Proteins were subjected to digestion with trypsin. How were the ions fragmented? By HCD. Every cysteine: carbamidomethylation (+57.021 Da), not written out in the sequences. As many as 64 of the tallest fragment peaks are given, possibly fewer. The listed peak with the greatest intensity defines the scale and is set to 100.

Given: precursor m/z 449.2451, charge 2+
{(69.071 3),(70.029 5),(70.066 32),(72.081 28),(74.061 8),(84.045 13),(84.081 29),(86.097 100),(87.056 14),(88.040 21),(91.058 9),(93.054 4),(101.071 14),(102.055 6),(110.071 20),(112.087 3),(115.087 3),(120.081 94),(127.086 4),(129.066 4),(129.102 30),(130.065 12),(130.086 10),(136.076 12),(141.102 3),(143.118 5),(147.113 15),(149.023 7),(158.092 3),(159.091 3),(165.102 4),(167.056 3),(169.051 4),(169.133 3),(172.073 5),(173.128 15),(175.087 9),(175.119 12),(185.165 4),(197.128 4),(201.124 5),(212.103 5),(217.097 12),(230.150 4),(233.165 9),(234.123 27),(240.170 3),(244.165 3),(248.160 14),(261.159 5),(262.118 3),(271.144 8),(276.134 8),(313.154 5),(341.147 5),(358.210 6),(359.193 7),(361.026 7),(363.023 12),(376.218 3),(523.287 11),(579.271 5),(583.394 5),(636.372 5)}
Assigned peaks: 74.061 [T immonium]; 84.045 [Q-NH3 immonium]; 84.081 [K-NH3 immonium]; 86.097 [L/I immonium]; 87.056 [a1]; 101.071 [Q immonium]; 120.081 [F immonium]; 129.102 [y1-H2O]; 130.086 [y1-NH3]; 147.113 [y1]; 230.150 [y2-H2O]; 233.165 [internal FL-CO]; 234.123 [a2]; 248.160 [y2]; 261.159 [internal FL]; 262.118 [b2]; 276.134 [internal FQ]; 358.210 [y3-H2O]; 359.193 [y3-NH3]; 376.218 [y3]; 523.287 [y4]; 636.372 [y5]
Best candidate: NFLFQTK - confident
Modifications: none
Formula: C43H64N10O11
Theoretical neutral mass: 896.4756 Da
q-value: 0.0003
Stretches of unproven order: N1-F2